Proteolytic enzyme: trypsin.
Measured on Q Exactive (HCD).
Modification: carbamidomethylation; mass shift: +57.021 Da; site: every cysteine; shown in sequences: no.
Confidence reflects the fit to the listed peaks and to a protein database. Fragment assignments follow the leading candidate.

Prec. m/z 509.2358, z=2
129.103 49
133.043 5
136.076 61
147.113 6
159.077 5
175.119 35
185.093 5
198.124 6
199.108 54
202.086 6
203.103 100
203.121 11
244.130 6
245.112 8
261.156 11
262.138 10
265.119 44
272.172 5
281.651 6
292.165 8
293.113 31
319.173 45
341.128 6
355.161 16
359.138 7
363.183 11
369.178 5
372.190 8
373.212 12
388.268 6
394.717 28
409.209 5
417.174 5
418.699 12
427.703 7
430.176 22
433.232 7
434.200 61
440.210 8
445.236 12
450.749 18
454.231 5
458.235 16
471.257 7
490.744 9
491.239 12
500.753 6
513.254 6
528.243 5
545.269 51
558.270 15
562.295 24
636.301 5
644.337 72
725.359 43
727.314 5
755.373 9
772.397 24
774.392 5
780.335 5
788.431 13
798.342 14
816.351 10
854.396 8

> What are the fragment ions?
y1 +R = 175.119; y3 +GS = 319.173; y4 +D = 434.200; y5 +K = 562.295; y5++ = 281.651; y6 +Y = 725.359; y6++ = 363.183; y7 +E = 854.396; y7++ = 427.703; b2 +YE = 293.113; y4-NH3 = 417.174; y5-NH3 = 545.269; y7-H2O++ = 418.699; a2 = 265.119; immonium Y = 136.076

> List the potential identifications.
YEYKDGSR
P(correct): 99%
Lower-ranked matches: none in contention

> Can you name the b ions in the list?
b2.

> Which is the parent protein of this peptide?
Proteasome inhibitor PI31 subunit (PSMF1, Q92530), residues 69 to 76.

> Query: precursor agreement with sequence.
m/z (calc) = 509.2354; error = +0.7 ppm.